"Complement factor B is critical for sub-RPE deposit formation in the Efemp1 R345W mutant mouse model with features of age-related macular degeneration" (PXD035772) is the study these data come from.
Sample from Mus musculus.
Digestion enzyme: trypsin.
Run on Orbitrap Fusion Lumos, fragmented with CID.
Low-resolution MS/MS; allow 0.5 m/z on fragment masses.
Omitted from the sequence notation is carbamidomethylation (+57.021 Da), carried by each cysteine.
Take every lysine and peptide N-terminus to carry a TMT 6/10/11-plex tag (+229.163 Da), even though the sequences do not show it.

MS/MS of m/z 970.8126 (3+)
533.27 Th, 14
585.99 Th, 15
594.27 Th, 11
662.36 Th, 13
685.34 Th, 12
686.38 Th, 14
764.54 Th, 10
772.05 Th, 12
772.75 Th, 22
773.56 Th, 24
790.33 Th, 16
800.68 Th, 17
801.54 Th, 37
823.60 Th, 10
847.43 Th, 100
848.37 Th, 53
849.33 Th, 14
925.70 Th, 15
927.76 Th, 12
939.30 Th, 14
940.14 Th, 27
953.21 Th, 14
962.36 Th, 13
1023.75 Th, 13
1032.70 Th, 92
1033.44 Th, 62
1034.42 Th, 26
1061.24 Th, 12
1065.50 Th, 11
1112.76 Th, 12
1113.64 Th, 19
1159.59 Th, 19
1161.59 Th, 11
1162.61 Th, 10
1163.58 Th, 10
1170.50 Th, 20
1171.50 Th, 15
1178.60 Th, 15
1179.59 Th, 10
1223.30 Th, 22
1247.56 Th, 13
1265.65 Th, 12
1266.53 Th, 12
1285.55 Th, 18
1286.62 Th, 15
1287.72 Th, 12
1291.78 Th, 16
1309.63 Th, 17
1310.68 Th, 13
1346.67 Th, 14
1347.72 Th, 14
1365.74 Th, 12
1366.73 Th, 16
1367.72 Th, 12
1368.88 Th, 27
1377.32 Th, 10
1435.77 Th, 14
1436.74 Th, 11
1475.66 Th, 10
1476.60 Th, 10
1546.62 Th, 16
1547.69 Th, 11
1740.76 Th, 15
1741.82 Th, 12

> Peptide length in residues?
It has 24 residues.

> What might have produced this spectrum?
VFGETTNSLSVAW(kyn)DHADGPVQQYR
Posterior probability: 90%

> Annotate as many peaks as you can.
594.27: y4 | 790.33: y6 | 847.43: y7 | 962.36: y8 | 1033.44: y9 | 1170.50: y10 | 1285.55: y11 | 1475.66: y12 | 1546.62: y13 | 823.60: y14 2+ | 1291.78: y23 2+ | 533.27: b3 | 662.36: b4 | 1065.50: b8 | 1178.60: b9 | 1265.65: b10 | 1435.77: b12 | 1740.76: b14 | 939.30: b15 2+ | 1032.70: b17 2+ | 1061.24: b18 2+ | 1223.30: b21 2+ | 1368.88: b23 2+ | 1247.56: b10-H2O | 1346.67: b11-H2O | 848.37: y7 isotope | 1034.42: y9 isotope | 1171.50: y10 isotope | 1179.59: b9 isotope | 1266.53: b10 isotope | 1286.62: y11 isotope | 1347.72: b11-H2O isotope | 1436.74: b12 isotope | 1476.60: y12 isotope | 1547.69: y13 isotope | 1741.82: b14 isotope

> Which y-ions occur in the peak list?
y4, y6, y7, y8, y9, y10, y11, y12, y13, y14 and y23.

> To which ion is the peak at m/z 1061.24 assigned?
The peak at m/z 1061.24 belongs to b18 2+, i.e. the first 18 residues (VFGETTNSLSVAWDHADG), charge 2+.

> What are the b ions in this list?
b3, b4, b8, b9, b10, b12, b14, b15, b17, b18, b21 and b23.

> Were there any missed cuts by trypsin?
There are none.